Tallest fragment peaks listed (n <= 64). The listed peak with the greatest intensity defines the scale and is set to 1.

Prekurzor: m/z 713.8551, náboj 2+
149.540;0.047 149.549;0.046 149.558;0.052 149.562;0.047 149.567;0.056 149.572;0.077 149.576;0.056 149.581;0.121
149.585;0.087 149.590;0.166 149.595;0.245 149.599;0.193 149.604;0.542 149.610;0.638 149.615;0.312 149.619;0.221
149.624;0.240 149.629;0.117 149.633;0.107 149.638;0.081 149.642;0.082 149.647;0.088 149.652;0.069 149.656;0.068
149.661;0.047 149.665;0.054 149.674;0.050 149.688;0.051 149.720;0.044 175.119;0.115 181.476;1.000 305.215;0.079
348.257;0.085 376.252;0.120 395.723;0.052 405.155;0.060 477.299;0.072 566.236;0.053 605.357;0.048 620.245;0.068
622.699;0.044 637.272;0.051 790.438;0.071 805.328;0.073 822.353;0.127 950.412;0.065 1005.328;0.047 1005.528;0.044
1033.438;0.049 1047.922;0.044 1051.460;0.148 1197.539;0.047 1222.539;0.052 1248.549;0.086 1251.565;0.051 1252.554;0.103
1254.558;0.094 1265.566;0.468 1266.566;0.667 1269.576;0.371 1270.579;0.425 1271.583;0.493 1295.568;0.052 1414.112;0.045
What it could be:
- [TMTpro]-ATQGQAGSC[Carbamidomethyl]SR [90%]
Modifications: a TMTpro tag on the N-terminus and carbamidomethylation on C9; Formula: C49[13C]7H96N18[15N]2O21S; Error: +0.1 ppm; Matched intensity: 14%; Bonds covered: 7 of 10; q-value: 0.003; Precursor neutral mass: 1425.696 Da; Termini: one end was not made by the enzyme
Fragment matches:
175.119  y1
305.215  cleaved tag
348.257  a1
376.252  b1
405.155  y3-NH3
477.299  b2
566.236  y5
605.357  b3
620.245  y6-NH3
637.272  y6
790.438  b5
805.328  y8-NH3
822.353  y8
950.412  y9
1005.528  b8
1051.460  y10

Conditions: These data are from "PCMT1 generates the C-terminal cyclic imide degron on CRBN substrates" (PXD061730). Organisms in this study: Homo sapiens and Mus musculus. Recorded for this sample: run type: fraction series; material: hippocampus; tmt channels: wild type and Crbn knockout mice (4 each); fraction: 14. Proteolytic enzyme: trypsin. The fragmentation method was HCD, and the measurements were made on Orbitrap Eclipse.